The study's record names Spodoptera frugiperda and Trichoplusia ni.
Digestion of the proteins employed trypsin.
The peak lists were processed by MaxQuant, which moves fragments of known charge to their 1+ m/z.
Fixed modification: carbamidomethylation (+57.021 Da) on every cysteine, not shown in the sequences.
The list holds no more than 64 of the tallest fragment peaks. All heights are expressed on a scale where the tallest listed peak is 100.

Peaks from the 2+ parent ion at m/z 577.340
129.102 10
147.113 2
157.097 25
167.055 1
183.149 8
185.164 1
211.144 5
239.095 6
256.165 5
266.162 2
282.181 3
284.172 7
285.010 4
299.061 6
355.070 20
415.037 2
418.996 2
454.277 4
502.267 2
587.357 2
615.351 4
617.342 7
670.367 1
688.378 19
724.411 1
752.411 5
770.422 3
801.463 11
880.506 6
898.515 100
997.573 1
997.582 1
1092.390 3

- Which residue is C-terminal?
  The residue is lysine (K).

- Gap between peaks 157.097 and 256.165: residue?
  A difference of 99.068 is observed; it matches valine (V), residue mass 99.068.

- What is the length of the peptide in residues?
  Residue count: 10.

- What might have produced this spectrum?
  [Carbamyl]-LVPLAYGIHK
Reliability: 0.90
Close rivals: none in contention

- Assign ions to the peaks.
  129.102  a1
147.113  y1
157.097  b1
183.149  internal PL-CO
211.144  internal PL
256.165  b2
266.162  y2-H2O
282.181  internal PLA
284.172  y2
454.277  y4
502.267  internal PLAYG
615.351  internal PLAYGI
617.342  y5
688.378  y6
801.463  y7
898.515  y8
997.582  y9

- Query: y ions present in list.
  y1, y2, y4, y5, y6, y7, y8 and y9.

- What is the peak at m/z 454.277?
  The peak at m/z 454.277 is y4: the last 4 residues (GIHK), charge 1+.

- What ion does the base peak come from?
  Peak at m/z 898.515, assigned y8: the last 8 residues (PLAYGIHK), charge 1+.

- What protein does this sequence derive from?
  Probable elongation factor 1-delta isoform X1 (LOC118279562, A0A2H1WYK3, Spodoptera frugiperda), residues 218 to 227 (not unique: other genes encoding it, 1).